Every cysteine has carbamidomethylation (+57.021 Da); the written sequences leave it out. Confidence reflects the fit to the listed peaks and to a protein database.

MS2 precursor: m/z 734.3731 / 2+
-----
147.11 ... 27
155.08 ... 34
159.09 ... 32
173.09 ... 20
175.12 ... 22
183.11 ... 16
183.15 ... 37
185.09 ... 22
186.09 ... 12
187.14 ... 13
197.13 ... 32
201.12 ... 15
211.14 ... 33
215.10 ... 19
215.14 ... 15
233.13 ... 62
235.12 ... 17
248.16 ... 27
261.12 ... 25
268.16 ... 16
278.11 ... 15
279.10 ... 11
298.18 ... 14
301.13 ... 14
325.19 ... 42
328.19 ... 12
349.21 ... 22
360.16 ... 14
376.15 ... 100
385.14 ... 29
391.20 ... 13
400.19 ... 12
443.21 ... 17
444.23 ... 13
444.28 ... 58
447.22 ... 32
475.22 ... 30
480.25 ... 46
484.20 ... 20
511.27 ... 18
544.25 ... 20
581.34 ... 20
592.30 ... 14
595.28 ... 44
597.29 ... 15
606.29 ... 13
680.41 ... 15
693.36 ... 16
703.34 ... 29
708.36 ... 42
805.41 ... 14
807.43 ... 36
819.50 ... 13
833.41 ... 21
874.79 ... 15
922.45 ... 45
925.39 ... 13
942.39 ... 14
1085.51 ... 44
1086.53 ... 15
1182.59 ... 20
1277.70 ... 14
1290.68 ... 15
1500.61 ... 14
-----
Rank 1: ATLPYDVLDMTTK
Posterior probability: 99%
Lower-ranked matches: nothing close
PTMs: none | Calculated monoisotopic mass: 1466.7327 Da | Intensity explained: 35% | Cleavages seen: 10 of 12 | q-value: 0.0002 | Organism: Madurella mycetomatis | Residues whose order the peaks leave open: A1-T2, L3-P4
Fragment matches: 147.11 (y1 +K); 248.16 (y2 +T); 349.21 (y3 +T); 480.25 (y4 +M); 595.28 (y5 +D); 708.36 (y6 +L); 807.43 (y7 +V); 922.45 (y8 +D); 1085.51 (y9 +Y); 173.09 (b2 +AT); 155.08 (b2-H2O); 268.16 (b3-H2O); 328.19 (int(DVL)); 376.15 (int(PYD)); 475.22 (int(PYDV))

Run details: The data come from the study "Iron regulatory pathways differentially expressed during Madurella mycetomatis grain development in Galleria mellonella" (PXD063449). The sample was taken from Madurella mycetomatis. Sample details: strain: MM55; material: mycelia; treatment: iron limitation; time: 7 days; medium: iron-deplete yeast nitrogen base with glucose and glutamine, pH 6.5; extract: SDS lysate, FASP tryptic digest. Peptides were generated by digestion with trypsin. The instrument in this experiment was Q Exactive; ions were fragmented by HCD.